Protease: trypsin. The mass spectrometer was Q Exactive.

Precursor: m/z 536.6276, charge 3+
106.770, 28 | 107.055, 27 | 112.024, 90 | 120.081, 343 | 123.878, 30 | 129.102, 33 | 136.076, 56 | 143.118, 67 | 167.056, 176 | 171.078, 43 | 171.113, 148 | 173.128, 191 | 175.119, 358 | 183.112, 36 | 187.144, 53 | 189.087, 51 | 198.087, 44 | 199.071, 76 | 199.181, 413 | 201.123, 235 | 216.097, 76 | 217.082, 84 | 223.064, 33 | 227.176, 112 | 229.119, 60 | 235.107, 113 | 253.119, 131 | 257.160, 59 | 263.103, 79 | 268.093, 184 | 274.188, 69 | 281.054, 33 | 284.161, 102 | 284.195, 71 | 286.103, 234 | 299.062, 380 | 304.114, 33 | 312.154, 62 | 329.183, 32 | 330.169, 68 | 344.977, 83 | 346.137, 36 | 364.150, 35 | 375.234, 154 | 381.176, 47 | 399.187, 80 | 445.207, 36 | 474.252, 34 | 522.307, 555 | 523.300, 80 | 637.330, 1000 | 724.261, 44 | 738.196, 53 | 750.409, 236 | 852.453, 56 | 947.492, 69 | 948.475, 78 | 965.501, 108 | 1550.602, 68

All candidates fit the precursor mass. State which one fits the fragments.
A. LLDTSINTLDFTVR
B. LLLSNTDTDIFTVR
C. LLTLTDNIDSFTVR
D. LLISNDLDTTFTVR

Option: A; peptide: LLDTSINTLDFTVR. Matched b and y ions stand at 8 for A, 6 for B, 5 for C and 5 for D.

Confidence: near certain
Ion assignments:
m/z 175.119: y1
m/z 274.188: y2
m/z 375.234: y3
m/z 522.307: y4
m/z 637.330: y5
m/z 750.409: y6
m/z 965.501: y8
m/z 227.176: b2
m/z 257.160: y2-NH3
m/z 947.492: y8-H2O
m/z 948.475: y8-NH3
m/z 474.252: y8-H2O++
m/z 199.181: a2
m/z 171.078: internal-TS-H2O
m/z 173.128: internal-SI-CO
m/z 183.112: internal-SI-H2O
m/z 189.087: internal-TS
m/z 198.087: internal-NT-H2O
m/z 199.071: internal-DT-H2O
m/z 201.123: internal-SI
m/z 216.097: internal-NT
m/z 217.082: internal-DT
m/z 229.119: internal-LD
m/z 235.107: internal-DF-CO
m/z 263.103: internal-DF
m/z 286.103: internal-DTS-H2O
m/z 304.114: internal-DTS
m/z 329.183: internal-INT
m/z 364.150: internal-DFT
m/z 120.081: F immonium